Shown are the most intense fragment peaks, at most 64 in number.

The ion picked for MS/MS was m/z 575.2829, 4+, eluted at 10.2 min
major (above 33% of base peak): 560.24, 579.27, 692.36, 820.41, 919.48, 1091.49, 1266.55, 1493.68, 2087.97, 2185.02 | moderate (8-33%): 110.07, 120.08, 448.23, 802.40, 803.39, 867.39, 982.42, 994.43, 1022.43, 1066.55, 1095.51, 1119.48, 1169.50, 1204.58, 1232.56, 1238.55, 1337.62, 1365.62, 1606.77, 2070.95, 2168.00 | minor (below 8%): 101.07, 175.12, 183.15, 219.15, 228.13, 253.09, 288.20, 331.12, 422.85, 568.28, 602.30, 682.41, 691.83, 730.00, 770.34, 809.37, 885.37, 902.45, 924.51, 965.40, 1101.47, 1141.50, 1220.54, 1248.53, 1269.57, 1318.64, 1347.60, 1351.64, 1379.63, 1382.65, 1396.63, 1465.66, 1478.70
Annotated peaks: 2185.02 (y18); 820.41 (y6); 919.48 (y7); 692.36 (y5); 579.27 (y4); 2087.97 (y17); 2168.00 (y18-NH3); 120.08 (Imm-F); 1232.56 (b11); 1066.55 (y8); 110.07 (Imm-H); 1606.77 (b14); 448.23 (y3); 2070.95 (y17-NH3); 1095.51 (b10); 803.39 (y6-NH3); 1379.63 (b12); 1318.64 (y10); 175.12 (y1); 183.15 (a2); 1351.64 (a12); 1478.70 (b13); 602.30 (y9^2); 288.20 (y2); 253.09 (internal-DH); 101.07 (Imm-Q); 902.45 (y7-NH3); 228.13 (internal-VQ); 809.37 (y13^2); 568.28 (internal-PGQER)
Potential peptides:
1. LPGQERPSDDHFVQIMC[Carbamidomethyl]IR (confidence 99%)
Modifications: carbamidomethylation on C17; Explained intensity: 56%; Cleavages seen: 13 of 18; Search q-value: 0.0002

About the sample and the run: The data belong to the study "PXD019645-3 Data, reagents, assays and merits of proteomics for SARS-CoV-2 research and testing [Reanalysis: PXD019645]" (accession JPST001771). The sample: material: cells. For digestion, trypsin was used. Spectra from Orbitrap Fusion Lumos.